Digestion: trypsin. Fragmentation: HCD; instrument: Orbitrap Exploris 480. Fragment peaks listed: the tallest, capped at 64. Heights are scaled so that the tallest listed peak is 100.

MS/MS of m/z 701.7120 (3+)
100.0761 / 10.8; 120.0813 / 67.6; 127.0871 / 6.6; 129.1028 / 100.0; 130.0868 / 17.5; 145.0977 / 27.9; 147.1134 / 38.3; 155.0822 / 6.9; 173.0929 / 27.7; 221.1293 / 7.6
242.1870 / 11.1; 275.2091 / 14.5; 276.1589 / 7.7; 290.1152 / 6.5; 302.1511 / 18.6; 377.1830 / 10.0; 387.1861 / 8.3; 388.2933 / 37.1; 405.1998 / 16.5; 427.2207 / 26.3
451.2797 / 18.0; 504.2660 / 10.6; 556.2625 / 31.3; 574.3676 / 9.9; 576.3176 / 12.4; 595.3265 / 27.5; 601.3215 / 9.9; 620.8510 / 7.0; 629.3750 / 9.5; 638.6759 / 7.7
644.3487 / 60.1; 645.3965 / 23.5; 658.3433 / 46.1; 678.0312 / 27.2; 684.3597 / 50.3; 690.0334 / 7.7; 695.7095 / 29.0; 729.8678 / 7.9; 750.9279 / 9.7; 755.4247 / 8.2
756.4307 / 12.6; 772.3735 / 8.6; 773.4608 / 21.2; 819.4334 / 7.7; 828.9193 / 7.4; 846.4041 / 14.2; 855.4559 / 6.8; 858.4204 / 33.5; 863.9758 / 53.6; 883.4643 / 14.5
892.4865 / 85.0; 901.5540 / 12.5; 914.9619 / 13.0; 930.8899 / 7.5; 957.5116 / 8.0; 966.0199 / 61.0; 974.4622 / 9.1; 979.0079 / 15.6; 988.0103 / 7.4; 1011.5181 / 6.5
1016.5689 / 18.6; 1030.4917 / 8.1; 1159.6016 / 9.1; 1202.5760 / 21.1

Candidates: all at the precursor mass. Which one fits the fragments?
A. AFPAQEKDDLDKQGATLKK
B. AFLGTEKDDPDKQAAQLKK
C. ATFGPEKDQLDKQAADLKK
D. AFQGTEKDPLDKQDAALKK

Best fit: C

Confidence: 99%
Fragment annotation:
120.0813  imm. F
129.1028  y1-H2O
130.0868  y1-NH3
145.0977  a2
147.1134  y1
155.0822  b2-H2O
173.0929  b2
242.1870  int(LK)
275.2091  y2
302.1511  b3-H2O
377.1830  b4
388.2933  y3
451.2797  y8²⁺
595.3265  y16³⁺
620.8510  y11-NH3²⁺
644.3487  y17³⁺
645.3965  y6
678.0312  y18³⁺
695.7095  p-H2O³⁺
729.8678  b13²⁺
750.9279  y13²⁺
756.4307  y7-NH3
773.4608  y7
846.4041  b8
855.4559  y15-NH3²⁺
858.4204  b16²⁺
863.9758  y15²⁺
892.4865  y16²⁺
901.5540  y8
914.9619  b17²⁺
957.5116  y17-NH3²⁺
966.0199  y17²⁺
974.4622  b9
979.0079  b18²⁺
1016.5689  y9
1202.5760  b11